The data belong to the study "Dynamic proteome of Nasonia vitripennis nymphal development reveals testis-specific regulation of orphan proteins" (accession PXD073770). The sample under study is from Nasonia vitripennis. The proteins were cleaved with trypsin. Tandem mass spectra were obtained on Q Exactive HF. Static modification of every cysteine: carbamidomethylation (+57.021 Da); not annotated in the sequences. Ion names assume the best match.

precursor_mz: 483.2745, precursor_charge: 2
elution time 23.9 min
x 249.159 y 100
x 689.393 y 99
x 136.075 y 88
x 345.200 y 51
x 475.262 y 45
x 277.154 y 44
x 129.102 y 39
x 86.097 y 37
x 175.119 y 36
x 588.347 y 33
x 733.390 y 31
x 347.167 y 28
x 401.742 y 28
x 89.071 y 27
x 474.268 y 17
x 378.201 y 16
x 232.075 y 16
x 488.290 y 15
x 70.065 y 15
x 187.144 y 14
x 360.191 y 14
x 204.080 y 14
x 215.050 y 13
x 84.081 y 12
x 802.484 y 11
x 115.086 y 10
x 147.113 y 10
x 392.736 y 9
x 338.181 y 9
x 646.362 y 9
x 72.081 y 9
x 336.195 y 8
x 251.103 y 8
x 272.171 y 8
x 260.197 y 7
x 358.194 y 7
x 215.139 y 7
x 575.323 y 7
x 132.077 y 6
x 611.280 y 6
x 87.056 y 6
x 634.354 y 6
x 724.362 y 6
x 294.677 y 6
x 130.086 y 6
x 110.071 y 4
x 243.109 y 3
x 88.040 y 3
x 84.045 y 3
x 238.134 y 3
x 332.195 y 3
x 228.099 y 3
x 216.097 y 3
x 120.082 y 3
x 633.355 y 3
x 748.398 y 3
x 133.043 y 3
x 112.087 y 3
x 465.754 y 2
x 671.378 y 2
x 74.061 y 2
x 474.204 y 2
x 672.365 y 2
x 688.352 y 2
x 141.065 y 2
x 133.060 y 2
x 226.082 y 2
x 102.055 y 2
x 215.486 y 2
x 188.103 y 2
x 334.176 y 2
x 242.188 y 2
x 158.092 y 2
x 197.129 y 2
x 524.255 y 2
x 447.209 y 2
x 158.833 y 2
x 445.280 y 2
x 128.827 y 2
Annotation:
175.119	y1
347.167	y3
475.262	y4
238.134	y4^2
588.347	y5
294.677	y5^2
689.393	y6
345.200	y6^2
802.484	y7
401.742	y7^2
277.154	b2
378.201	b3
158.092	y1-NH3
671.378	y6-H2O
672.365	y6-NH3
336.195	y6-H2O^2
392.736	y7-H2O^2
360.191	b3-H2O
249.159	a2
474.268	prec-H2O^2
187.144	internal-LT-CO
197.129	internal-LT-H2O
215.139	internal-LT
74.061	imm(T)
84.081	imm(K-NH3)
86.097	imm(L/I)
88.040	imm(D)
112.087	imm(R-NH3)
136.075	imm(Y)
Assignment: YLTLKGDR (very high)
Modified residues: none | Formula: C43H72N12O13 | Intensity explained: 67% | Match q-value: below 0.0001 | Protein's organism: Nasonia vitripennis | Stretches of unproven order: G6-D7